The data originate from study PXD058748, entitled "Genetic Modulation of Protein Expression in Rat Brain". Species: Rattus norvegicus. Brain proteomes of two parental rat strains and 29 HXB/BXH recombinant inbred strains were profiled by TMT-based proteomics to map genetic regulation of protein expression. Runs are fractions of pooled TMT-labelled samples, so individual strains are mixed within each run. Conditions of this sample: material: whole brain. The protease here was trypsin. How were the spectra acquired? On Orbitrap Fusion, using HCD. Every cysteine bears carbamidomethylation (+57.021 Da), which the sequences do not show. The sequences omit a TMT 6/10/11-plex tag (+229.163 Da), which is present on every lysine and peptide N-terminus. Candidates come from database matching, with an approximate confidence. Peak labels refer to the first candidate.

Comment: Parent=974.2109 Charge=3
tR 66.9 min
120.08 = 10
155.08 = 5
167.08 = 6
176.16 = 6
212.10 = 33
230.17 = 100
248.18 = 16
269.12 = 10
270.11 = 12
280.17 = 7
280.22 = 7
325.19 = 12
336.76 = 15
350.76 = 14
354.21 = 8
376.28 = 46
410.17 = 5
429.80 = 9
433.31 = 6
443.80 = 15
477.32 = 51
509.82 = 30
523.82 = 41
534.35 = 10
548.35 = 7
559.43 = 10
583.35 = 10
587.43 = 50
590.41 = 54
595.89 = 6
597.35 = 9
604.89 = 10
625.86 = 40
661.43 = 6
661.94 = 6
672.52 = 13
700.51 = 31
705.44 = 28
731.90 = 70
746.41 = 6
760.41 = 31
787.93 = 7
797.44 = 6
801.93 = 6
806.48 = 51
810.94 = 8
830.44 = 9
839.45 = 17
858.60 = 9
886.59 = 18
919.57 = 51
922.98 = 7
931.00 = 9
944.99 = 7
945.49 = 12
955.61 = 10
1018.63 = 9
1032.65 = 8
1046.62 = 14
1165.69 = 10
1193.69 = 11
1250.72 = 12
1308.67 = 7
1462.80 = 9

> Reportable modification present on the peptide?
The answer is no.

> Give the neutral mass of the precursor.
With 1.00728 as the proton mass, (m/z − 1.00728) × 3 = 2919.611 Da.

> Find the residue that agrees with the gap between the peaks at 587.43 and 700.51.
The gap equals 113.08 and corresponds to leucine or isoleucine (L/I), which has a residue mass of 113.08.

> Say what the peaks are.
y_1+ at 376.28, y_2+ at 477.32, y_3+ at 590.41, y_4+ at 705.44, y_5+ at 806.48, y_6+ at 919.57, y_7+ at 1032.65, b_1+ at 587.43, b_2+ at 700.51, b_2++ at 350.76, b_3+ at 886.59, b_3++ at 443.80, b_4+ at 1046.62, b_4++ at 523.82, b_5+ at 1193.69, b_5++ at 597.35, b_6+ at 1250.72, b_6++ at 625.86, b_8+ at 1462.80, b_8++ at 731.90, b_9++ at 760.41, b_10++ at 810.94, b_11++ at 839.45, b_13++ at 944.99, b_10-H2O++ at 801.93, b_11-H2O++ at 830.44, a_1+ at 559.43, a_2+ at 672.52, a_3+ at 858.60, a_4+ at 1018.63, a_5+ at 1165.69, int GP at 155.08, int PN at 212.10, int GPN at 269.12, int GPD at 270.11, int PNI at 325.19, Imm-F at 120.08, tag ion at 230.17, b_13++ M+1 at 945.49

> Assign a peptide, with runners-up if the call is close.
KIWCFGPDGTGPNILTDITK - 99%

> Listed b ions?
b1, b2, b3, b4, b5, b6, b8, b9, b10, b11 and b13.

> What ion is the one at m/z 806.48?
That's y_5+ at m/z 806.48, in other words the last 5 residues (TDITK), charge 1+.

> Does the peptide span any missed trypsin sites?
After K1; 1 in total.

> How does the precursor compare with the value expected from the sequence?
Error -1.0 ppm vs. calculated m/z 974.2118.